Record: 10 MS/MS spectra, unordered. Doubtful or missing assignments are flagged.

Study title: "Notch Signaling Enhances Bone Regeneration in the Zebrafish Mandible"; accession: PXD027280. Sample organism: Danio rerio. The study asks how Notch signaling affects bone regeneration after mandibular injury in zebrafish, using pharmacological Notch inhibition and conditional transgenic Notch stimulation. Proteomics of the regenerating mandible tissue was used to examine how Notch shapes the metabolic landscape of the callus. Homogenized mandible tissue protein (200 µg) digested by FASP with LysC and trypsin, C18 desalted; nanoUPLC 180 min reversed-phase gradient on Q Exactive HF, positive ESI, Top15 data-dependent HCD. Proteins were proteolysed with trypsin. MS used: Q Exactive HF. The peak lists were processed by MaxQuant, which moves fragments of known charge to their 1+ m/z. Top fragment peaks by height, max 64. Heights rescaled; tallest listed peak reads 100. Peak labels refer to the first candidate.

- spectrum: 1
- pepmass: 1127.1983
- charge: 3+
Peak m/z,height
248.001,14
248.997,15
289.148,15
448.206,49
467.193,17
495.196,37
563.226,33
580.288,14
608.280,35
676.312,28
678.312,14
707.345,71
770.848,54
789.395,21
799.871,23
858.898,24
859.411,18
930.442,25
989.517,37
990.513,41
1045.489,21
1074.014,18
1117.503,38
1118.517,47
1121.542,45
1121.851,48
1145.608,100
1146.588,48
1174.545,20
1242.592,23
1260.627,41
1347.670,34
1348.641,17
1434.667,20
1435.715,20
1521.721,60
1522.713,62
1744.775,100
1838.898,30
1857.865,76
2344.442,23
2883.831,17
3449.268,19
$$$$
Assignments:
mz,ion
448.206,y4
563.226,y5 +D
676.312,y6 +L
789.395,y7 +L
989.517,y9 +SL
1145.608,y11 +GV
1260.627,y12 +N[Deamidated]
1347.670,y13 +S
1521.721,y15 +SS
1838.898,y18 +GFI
1242.592,y24²⁺
495.196,b4
608.280,b5 +I
707.345,b6 +V
770.848,b14²⁺
1744.775,b16 +GF
1857.865,b17 +I
1117.503,b21²⁺
580.288,a5
990.513,y9 13C
1522.713,y15 13C
Candidate: NDQHIVSTHGHQADGFISSSN[Deamidated]GVSLLLDEGDK selected as M+1 [90%]
Calculated monoisotopic mass: 3377.5760 Da | Bonds covered: 15 of 31

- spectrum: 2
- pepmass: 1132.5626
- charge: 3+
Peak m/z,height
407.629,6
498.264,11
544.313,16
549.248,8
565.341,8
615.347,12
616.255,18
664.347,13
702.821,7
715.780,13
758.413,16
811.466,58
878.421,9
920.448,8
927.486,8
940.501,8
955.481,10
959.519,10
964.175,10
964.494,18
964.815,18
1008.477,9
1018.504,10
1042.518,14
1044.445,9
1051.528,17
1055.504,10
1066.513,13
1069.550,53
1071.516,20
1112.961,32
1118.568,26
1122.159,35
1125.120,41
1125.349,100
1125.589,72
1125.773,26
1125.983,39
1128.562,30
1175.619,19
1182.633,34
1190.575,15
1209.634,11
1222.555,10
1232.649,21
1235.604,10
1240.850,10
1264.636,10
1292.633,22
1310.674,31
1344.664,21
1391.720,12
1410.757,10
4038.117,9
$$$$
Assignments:
mz,ion
544.313,y6
615.347,y7 +A
811.466,y9 +PV
940.501,y10 +E
1069.550,y11 +E
1182.633,y12 +I
1310.674,y13 +Q
1175.619,y23²⁺
616.255,b5
1044.445,b8 +QNW
1051.528,y11-H2O
Candidate: DEEELQNWTQAIEQAAQVQIEEPVAGPSGVK selected as M+2 [85%]
Calculated monoisotopic mass: 3392.6372 Da | Bonds covered: 9 of 30 | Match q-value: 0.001

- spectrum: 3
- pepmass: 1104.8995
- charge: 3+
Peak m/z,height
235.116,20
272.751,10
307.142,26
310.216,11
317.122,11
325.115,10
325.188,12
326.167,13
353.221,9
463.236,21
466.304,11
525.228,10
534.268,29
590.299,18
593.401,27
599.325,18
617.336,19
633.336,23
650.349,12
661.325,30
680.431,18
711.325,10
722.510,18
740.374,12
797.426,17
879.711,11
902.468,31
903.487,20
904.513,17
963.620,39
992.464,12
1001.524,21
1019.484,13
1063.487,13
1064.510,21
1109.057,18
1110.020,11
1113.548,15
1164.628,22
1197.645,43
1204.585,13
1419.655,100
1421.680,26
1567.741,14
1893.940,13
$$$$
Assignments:
mz,ion
590.299,y5
661.325,y6 +A
902.468,y8 +QI
1001.524,y9 +V
1197.645,y11 +PV
599.325,y11²⁺
617.336,b6-H2O
Candidate: SSLSFLIPSLLQFSFSEDDPVVQIAVDNSR selected as M+2 [55%]

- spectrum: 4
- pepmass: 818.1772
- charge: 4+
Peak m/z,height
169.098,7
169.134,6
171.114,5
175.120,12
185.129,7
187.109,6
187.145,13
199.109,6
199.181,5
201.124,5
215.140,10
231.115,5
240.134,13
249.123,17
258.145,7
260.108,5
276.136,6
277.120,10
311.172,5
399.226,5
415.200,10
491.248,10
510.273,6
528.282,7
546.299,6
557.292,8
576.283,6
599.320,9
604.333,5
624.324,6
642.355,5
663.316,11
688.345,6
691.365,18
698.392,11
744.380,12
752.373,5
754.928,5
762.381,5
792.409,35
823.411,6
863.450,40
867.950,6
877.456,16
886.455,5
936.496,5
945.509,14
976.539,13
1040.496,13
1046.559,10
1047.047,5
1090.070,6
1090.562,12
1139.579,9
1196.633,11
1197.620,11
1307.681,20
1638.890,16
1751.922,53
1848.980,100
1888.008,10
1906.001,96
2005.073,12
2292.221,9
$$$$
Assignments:
mz,ion
175.120,y1 +R
698.392,y11²⁺
754.928,y12²⁺ +I
1751.922,y15 +N[Deamidated]GA
1848.980,y16 +P
1906.001,y17 +G
2005.073,y18 +V
1046.559,y19²⁺ +S
1090.070,y20²⁺ +S
2292.221,y21 +I
277.120,b2 +EF
546.299,b5 +VGL
877.456,b8 +SFP
867.950,y15-NH3²⁺
1888.008,y17-H2O
415.200,b4-H2O
528.282,b5-H2O
762.381,b7-H2O
249.123,a2
169.098,int. SV-H2O
171.114,int. GL
185.129,int. AI
187.109,int. SV
187.145,int. TI-CO
199.109,int. PT
201.124,int. LS
215.140,int. TI
240.134,int. GLS-H2O
258.145,int. GLS
399.226,int. PTIS
1090.562,y20²⁺ 13C
Candidate: EFVGLSFPTISSVGPN[Deamidated]GAIIHYRPLPETNR [80%]

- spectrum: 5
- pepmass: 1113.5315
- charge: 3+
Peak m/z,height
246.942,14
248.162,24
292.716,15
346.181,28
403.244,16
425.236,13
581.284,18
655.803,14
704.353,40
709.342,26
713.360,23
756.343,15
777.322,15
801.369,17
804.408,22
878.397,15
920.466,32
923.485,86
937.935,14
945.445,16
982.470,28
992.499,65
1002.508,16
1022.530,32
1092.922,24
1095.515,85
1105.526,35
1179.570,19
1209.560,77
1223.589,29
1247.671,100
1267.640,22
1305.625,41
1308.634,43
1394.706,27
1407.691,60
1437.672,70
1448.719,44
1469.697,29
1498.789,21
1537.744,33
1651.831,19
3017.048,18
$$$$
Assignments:
mz,ion
248.162,y2 +TK
581.284,y5 +FAD
709.342,y6 +Q
923.485,y8 +TL
1247.671,y11 +PQV
1407.691,y12 +C[Carbamidomethyl]
704.353,y12²⁺
1095.515,b9
1209.560,b10 +N
1308.634,b11 +V
1437.672,b12 +E
Candidate: DIHNTQC[Carbamidomethyl]LLNVEYSGSVC[Carbamidomethyl]PQVTLQFADTK selected as M+1 [90%]
Calculated monoisotopic mass: 3336.5755 Da | Bonds covered: 10 of 28 | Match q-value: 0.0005

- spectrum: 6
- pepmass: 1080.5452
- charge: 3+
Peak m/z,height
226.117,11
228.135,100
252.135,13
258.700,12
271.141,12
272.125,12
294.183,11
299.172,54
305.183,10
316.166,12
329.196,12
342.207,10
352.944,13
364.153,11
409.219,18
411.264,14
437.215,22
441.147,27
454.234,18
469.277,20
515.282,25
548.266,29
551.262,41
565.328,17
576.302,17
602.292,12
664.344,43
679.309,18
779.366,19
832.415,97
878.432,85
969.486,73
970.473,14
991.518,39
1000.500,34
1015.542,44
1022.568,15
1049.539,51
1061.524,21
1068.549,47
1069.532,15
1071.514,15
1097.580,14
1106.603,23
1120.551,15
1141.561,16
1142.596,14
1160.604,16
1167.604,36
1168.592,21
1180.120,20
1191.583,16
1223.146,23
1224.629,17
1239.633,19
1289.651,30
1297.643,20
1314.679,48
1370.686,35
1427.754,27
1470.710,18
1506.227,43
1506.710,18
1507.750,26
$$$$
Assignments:
mz,ion
305.183,y3 +TGK
548.266,y5 +NE
832.415,y8 +GQV
969.486,y9 +H
1068.549,y10 +V
1167.604,y11 +V
1314.679,y12 +F
1427.754,y13 +L
1000.500,y18²⁺
1106.603,y20²⁺ +LV
1180.120,y21²⁺ +F
1370.686,y24²⁺ +YMS
1470.710,y26²⁺ +AE
1506.227,y27²⁺ +A
228.135,b2 +VQ
299.172,b3 +A
1297.643,y12-NH3
991.518,y18-H2O²⁺
1097.580,y20-H2O²⁺
271.141,int. QAA
272.125,int. AAE
364.153,int. AEY
Candidate: VQAAEYMSFLVEQSN[Deamidated]LLFVVHGQVNETGK selected as M+1 [70%]; alternatively VQAAEYMSFLVEQ[Deamidated]SNLLFVVHGQVNETGK selected as M+1 [15%]

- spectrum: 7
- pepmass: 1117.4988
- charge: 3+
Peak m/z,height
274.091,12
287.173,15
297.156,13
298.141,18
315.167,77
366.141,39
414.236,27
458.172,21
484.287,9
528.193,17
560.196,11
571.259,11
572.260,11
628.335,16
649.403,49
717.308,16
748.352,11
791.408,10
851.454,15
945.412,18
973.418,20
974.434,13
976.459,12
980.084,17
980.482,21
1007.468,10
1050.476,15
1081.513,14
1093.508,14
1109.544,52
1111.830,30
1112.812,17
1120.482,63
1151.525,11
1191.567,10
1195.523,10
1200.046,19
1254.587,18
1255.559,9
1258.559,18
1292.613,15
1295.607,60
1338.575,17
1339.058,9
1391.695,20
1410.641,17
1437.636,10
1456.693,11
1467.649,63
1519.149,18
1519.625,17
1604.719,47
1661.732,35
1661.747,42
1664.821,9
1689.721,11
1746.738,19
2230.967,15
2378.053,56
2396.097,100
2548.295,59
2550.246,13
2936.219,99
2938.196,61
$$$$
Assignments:
mz,ion
649.403,y5
851.454,y7 +SD
1109.544,y9 +EE
1295.607,y11 +GE
1410.641,y12 +D
1467.649,y13 +G
1604.719,y14 +H
1661.747,y15 +G
945.412,y17²⁺ +EV
2230.967,y20 +PED
2378.053,y21 +F
315.167,b3 +NSL
414.236,b4 +V
973.418,b8
1120.482,b9 +F
1689.721,b14
1746.738,b15 +G
297.156,b3-H2O
298.141,b3-NH3
287.173,a3
1661.732,a14
1111.830,precursor-NH3³⁺
Candidate: NSLVFDC[Carbamidomethyl]HFPEDEVGHGDGEEESDIFTIR [90%]
Calculated monoisotopic mass: 3349.4470 Da | Precursor error: +8.2 ppm | Bonds covered: 13 of 28 | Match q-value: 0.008

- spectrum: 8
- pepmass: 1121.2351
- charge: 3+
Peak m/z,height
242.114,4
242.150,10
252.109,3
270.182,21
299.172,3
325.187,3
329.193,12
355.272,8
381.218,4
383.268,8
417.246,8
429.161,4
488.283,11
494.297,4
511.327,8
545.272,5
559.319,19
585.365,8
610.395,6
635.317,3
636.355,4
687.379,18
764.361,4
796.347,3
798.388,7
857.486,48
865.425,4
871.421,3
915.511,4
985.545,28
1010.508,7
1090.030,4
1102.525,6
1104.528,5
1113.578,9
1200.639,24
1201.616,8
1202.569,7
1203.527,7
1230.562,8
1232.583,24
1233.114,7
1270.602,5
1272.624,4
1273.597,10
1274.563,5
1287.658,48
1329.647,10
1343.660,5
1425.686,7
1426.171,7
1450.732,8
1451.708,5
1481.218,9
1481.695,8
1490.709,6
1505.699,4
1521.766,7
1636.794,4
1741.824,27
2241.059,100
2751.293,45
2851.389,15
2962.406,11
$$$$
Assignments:
mz,ion
417.246,y3 +LER
488.283,y4 +A
559.319,y5 +A
687.379,y6 +Q
857.486,y8 +GL
985.545,y9 +Q
1200.639,y11 +SQ
1287.658,y12 +S
1450.732,y13 +Y
1521.766,y14 +A
1636.794,y15 +D
1232.583,y22²⁺
2751.293,y25 +GTE
1425.686,y26²⁺ +V
270.182,b3 +VGL
383.268,b4 +L
511.327,b5 +Q
610.395,b6 +V
1481.218,y27-NH3²⁺
494.297,b5-NH3
1272.624,b24-NH3²⁺
355.272,a4
242.150,int. LQ
299.172,int. QGL
Candidate: VGLLQVGTEPHLEFGFDAYSSQQGLQAALER selected as M+1 [99%]
Calculated monoisotopic mass: 3359.6786 Da | Bonds covered: 16 of 30 | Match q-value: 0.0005

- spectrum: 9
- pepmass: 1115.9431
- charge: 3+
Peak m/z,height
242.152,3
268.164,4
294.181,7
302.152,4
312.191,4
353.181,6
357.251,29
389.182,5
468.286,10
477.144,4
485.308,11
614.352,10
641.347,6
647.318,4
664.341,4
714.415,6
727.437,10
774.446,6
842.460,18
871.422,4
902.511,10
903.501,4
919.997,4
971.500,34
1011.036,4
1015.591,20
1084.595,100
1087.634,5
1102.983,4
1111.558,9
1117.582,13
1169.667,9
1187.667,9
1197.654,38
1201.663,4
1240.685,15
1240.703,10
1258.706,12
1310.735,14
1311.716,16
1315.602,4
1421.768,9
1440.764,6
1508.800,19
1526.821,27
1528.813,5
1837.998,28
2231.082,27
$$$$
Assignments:
mz,ion
357.251,y3 +PIK
485.308,y4 +Q
614.352,y5 +E
727.437,y6 +I
842.460,y7 +D
971.500,y8 +E
1084.595,y9 +I
1197.654,y10 +I
1310.735,y11 +L
1526.821,y13 +SE
1837.998,y16 +PTL
774.446,b6
902.511,b7 +Q
1015.591,b8 +I
1187.667,b10 +AT
1258.706,b11 +A
1421.768,b12 +Y
1508.800,b13 +S
468.286,y4-NH3
1169.667,b10-H2O
1240.703,b11-H2O
294.181,int. PTL-H2O
312.191,int. PTL
641.347,int. PTLSEL
Candidate: K[Carbamidomethyl]TVQLFQIATAYSPTLSELIIEDIEQPIK [55%]; alternatively [Carbamidomethyl]-KTVQLFQIATAYSPTLSELIIEDIEQPIK [10%]

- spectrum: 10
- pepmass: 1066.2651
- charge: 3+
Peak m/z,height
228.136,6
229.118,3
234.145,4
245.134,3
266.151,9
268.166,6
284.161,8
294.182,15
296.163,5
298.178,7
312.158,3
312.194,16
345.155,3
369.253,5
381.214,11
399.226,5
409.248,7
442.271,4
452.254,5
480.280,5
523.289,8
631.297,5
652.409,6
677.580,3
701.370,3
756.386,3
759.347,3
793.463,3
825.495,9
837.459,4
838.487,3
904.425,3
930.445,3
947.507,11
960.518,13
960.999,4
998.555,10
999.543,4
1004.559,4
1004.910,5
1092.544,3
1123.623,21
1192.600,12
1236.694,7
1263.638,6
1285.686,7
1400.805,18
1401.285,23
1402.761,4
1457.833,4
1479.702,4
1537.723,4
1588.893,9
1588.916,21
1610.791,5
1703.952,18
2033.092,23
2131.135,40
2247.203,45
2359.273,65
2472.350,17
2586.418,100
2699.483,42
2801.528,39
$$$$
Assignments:
mz,ion
234.145,y2 +SK
381.214,y3 +F
452.254,y4 +A
523.289,y5 +A
947.507,y9
1588.916,y15
1703.952,y16 +N[Deamidated]
960.518,y18²⁺ +SE
2033.092,y19 +L
1123.623,y21²⁺ +NV
2359.273,y22 +I
2472.350,y23 +L
1236.694,y23²⁺
2586.418,y24 +N
2699.483,y25 +I
284.161,b3 +VSP
838.487,b8
266.151,b3-H2O
480.280,b5-H2O
228.136,int. IN
294.182,int. PIT-H2O
298.178,int. SPI
312.158,int. PDV
312.194,int. PIT
399.226,int. SPIT
442.271,int. ITIN
652.409,int. PITINL
Candidate: VSPITINLINVLSEN[Deamidated]GRLTLTPDVIAAFSK [98%]
Calculated monoisotopic mass: 3195.7755 Da | Precursor error: -0.6 ppm | Bonds covered: 15 of 29 | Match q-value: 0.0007